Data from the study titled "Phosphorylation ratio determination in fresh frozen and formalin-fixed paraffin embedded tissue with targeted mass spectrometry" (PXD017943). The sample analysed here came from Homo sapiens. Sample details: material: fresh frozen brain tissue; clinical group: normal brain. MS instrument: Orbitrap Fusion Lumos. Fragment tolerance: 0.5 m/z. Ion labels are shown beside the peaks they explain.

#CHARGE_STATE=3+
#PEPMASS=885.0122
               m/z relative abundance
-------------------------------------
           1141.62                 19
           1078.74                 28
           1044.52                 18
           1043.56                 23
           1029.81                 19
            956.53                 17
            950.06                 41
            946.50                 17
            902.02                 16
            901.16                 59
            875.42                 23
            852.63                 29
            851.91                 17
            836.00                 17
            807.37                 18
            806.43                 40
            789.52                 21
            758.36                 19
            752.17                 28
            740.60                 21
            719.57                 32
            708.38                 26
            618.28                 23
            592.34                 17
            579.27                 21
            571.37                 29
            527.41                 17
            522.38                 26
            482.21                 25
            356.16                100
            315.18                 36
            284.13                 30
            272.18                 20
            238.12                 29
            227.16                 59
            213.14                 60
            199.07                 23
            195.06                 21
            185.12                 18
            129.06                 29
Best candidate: not identified
Neutral mass: 2652.015 Da